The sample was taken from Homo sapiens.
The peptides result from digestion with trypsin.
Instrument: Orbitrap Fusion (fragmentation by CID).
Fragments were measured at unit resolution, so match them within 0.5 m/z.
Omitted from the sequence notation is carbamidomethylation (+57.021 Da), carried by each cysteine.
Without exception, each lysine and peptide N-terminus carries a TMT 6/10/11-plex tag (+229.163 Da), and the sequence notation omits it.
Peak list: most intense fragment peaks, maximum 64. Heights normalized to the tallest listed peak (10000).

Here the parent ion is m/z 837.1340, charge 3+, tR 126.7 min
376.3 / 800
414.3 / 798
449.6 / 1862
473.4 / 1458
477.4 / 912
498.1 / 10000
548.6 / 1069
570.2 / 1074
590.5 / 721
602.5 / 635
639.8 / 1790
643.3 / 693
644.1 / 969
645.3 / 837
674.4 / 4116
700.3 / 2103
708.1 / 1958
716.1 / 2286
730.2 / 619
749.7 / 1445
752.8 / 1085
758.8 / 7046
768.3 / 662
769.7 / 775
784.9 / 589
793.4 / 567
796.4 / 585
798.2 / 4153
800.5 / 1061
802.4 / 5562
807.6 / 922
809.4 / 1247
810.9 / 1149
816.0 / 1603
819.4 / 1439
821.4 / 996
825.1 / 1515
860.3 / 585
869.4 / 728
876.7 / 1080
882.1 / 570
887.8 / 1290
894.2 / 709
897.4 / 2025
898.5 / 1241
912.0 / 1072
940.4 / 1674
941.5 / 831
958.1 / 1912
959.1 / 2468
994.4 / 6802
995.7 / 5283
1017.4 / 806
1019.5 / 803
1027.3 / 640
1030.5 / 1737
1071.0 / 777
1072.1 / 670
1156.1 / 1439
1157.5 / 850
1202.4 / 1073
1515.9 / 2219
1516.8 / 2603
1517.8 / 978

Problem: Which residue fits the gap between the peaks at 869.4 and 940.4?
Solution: Measured gap 71.0 versus residue mass 71.0: a match to alanine (A).

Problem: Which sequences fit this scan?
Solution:
* ALPEQTASEEETPPPLLTK 0.99

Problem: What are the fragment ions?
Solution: y1 = 376.3, b2 = 414.3, y2 = 477.4, y7^2+ = 498.1, y3 = 590.5, b10^2+ = 643.3, b11^2+ = 708.1, b12^2+ = 758.8, b5 = 768.3, b13-H2O^2+ = 798.2, y5 = 800.5, y13^2+ = 821.4, b6 = 869.4, y6 = 897.4, y6 iso1 = 898.5, b7 = 940.4, b7 iso1 = 941.5, y7 = 994.4, b17^2+ = 1017.4, b8 = 1027.3

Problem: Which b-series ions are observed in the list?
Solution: b2, b5, b6, b7, b8, b10, b11, b12 and b17.